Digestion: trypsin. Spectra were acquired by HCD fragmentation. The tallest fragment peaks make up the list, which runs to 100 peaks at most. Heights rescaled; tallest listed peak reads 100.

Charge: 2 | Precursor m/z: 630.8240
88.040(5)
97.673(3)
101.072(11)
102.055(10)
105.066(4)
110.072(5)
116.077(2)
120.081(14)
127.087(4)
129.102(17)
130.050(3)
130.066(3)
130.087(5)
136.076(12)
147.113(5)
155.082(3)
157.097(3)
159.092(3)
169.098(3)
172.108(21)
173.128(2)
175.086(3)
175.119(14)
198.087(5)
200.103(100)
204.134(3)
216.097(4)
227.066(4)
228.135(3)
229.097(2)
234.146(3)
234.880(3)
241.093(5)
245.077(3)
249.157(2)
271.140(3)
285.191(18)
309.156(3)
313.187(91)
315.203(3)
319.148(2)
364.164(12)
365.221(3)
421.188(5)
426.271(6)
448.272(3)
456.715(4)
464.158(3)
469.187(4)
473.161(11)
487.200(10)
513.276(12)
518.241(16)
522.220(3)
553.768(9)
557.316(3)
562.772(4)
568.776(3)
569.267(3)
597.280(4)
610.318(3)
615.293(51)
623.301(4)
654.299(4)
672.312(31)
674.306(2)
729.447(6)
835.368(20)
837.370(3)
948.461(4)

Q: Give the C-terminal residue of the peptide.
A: Lysine, symbol K.

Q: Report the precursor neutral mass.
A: By the relation M = (m/z − 1.00728) × 2, M is 1259.633 Da.

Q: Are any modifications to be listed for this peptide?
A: Yes, the following: carbamylation on the N-terminus and carbamidomethylation on C10.

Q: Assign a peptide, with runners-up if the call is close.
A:
1) [Carbamyl]-GVLLYGPPGC[Carbamidomethyl]GK - 0.99

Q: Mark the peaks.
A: 147.113 is y1; 204.134 is y2; 364.164 is y3; 421.188 is y4; 518.241 is y5; 615.293 is y6; 672.312 is y7; 835.368 is y8; 948.461 is y9; 200.103 is b2; 313.187 is b3; 426.271 is b4; 129.102 is y1-H2O; 130.087 is y1-NH3; 172.108 is a2; 285.191 is a3; 127.087 is int GP-CO; 155.082 is int GP; 309.156 is int GPPG; 469.187 is int PPGC[Carbamidomethyl]G; 136.076 is imm Y

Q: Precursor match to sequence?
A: m/z calculated: 630.8239. Resulting error: +0.2 ppm.